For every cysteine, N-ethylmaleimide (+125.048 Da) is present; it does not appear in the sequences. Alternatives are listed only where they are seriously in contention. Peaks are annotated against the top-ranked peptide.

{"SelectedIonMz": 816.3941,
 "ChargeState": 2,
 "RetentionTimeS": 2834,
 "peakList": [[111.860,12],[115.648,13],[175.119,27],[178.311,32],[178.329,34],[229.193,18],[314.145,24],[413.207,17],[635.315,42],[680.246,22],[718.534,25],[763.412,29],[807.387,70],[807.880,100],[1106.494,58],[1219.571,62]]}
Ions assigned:
y1 +R 175.119
y5 635.315
y6 +K 763.412
y8 +CD 1106.494
y9 +I 1219.571
b3 +QNA 314.145
prec-H2O++ 807.387
prec-NH3++ 807.880
Putative peptide: QNAVICDKPTFDR (confidence 99%)
Precursor mass error: -2.3 ppm | Explained intensity: 70% | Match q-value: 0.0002 | Precursor neutral mass: 1630.774 Da | Stretches of unproven order: Q1-A3, C6-D7, P9-D12

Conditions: The study covers Yarrowia lipolytica and Rhodotorula toruloides. Cleavage enzyme: trypsin. Which fragmentation method? HCD.